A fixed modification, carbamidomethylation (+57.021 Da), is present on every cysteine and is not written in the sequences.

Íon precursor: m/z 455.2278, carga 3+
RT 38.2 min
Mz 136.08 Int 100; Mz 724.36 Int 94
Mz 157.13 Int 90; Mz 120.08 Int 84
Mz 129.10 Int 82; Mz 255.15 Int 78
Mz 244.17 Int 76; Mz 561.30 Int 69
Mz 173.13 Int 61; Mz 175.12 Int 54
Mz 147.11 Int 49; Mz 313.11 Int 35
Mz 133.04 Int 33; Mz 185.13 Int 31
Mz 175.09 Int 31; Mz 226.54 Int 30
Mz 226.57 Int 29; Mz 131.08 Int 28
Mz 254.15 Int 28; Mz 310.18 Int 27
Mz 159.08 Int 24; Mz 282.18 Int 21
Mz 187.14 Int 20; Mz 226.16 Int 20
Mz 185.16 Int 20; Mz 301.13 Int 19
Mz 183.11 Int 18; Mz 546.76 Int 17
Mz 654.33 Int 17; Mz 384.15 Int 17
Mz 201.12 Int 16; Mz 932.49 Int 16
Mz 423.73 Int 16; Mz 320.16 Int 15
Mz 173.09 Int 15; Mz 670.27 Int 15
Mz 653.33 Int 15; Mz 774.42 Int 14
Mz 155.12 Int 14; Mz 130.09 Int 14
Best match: ASICGTDVHIYK
ID confidence: 99%
Other candidates: -
Formula: C59H94N16O19S | Calculated mass: 1362.6602 Da | Bonds covered: 6 of 11 | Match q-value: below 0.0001 | Organism: Fervidobacterium pennivorans | Order taken from the database: A1-S2, G5-T6, D7-I10
Fragment matches: 147.11 y_1, 310.18 y_2, 774.42 y_6, 932.49 y_8, 546.76 y_9^2, 159.08 b_2, 129.10 y_1-H2O, 130.09 y_1-NH3, 254.15 b_3-H2O, 131.08 a_2, 244.17 a_3, 133.04 immonium C(cam), 136.08 immonium Y

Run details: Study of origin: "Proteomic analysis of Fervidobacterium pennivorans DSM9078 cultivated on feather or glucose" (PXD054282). Species of origin: Fervidobacterium pennivorans DSM 9078. Protease: trypsin. These spectra were measured on Orbitrap Exploris 480.